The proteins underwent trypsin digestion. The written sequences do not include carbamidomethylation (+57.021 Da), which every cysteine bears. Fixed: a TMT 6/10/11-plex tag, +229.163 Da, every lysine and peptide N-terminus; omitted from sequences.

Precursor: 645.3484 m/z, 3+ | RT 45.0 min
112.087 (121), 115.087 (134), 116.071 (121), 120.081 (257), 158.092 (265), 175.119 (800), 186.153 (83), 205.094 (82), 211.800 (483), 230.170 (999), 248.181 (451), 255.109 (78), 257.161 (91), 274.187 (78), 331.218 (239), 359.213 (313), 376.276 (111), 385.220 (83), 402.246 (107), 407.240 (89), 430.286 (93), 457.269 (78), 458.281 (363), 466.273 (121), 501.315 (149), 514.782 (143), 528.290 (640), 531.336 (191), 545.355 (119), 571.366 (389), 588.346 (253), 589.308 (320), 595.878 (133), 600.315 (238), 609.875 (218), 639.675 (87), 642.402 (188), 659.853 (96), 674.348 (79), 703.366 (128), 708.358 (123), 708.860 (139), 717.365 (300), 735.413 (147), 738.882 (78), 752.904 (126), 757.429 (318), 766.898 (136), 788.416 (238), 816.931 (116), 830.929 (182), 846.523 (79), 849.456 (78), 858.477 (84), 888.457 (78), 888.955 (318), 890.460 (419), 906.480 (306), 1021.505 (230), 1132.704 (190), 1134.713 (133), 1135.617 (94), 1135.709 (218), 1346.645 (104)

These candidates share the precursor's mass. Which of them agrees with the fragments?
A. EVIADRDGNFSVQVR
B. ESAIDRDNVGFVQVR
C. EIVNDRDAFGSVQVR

Best fit: A
The b and y ions that match come to 23 for A, 9 for B and 11 for C.

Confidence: 99%
Ion assignments:
112.087 → immonium R-NH3
120.081 → immonium F
158.092 → y1-NH3
175.119 → y1
230.170 → cleaved tag
257.161 → y2-NH3
274.187 → y2
331.218 → a1
359.213 → b1
385.220 → y3-NH3
402.246 → y3
430.286 → a2
457.269 → b6^2
458.281 → b2
501.315 → y4
514.782 → b7^2
571.366 → b3
588.346 → y5
589.308 → y10^2
600.315 → b9^2
639.675 → precursor-NH3^3
642.402 → b4
708.358 → b11-H2O^2
708.860 → b11-H2O^2 iso1
717.365 → b11^2
735.413 → y6
738.882 → y13^2
757.429 → b5
766.898 → b12^2
788.416 → y14^2
830.929 → b13^2
849.456 → y7
906.480 → y8
1021.505 → y9
1346.645 → y12-NH3